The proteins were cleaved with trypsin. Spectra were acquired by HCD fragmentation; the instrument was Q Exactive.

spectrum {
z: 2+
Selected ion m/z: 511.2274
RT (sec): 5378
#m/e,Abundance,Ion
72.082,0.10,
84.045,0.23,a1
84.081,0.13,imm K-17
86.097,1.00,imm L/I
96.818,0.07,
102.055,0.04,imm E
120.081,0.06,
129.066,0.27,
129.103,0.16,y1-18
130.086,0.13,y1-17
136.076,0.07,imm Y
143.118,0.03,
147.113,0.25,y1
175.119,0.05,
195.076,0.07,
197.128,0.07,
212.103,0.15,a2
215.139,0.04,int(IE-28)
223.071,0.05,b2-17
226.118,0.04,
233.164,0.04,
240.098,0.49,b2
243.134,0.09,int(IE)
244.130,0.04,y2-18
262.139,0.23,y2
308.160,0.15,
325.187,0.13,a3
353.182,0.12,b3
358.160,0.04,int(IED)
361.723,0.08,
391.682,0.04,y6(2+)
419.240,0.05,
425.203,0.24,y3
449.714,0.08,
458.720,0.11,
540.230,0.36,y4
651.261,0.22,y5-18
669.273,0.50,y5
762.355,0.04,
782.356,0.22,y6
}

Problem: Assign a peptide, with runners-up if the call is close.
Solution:
1. (pyro)-QQIEDYDK (99%)

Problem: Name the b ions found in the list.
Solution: b2 and b3.

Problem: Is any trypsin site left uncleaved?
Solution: No.

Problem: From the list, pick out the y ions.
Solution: y1, y2, y3, y4, y5 and y6.